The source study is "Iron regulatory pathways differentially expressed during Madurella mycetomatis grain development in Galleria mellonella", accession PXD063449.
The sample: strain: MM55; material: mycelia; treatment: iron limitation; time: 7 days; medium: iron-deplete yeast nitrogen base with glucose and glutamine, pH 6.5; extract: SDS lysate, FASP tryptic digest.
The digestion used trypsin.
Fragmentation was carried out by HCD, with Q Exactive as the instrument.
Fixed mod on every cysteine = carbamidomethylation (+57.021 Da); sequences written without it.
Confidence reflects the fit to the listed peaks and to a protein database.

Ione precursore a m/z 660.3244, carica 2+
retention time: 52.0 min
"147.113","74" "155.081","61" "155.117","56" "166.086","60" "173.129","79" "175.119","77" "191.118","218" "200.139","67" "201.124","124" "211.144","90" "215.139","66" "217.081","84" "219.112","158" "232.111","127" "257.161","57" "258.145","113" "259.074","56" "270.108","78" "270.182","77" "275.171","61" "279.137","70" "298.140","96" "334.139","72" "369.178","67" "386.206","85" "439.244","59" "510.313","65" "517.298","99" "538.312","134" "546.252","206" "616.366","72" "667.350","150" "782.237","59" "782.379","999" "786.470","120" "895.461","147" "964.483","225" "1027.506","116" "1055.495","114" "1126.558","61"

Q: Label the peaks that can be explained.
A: {"166.086": "y1 +F", "439.244": "b5", "538.312": "b6 +V", "667.350": "b7 +E", "782.379": "b8 +D", "895.461": "b9 +I", "1055.495": "b10 +C", "510.313": "a6", "1027.506": "a10"}

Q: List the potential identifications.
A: RAPGGVEDICVF
Confidence: very high, 99%
Alternatives: none

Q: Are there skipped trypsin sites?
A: Missed cleavage count: 1; located after R1.

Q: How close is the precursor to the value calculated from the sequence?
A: Calculated m/z 660.3243 implies an error of +0.2 ppm.

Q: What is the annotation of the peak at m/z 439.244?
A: For m/z 439.244, the assignment is b5: the first 5 residues (RAPGG), charge 1+.

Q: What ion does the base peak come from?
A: Ion b8 is the peak at m/z 782.379: the first 8 residues (RAPGGVED), charge 1+.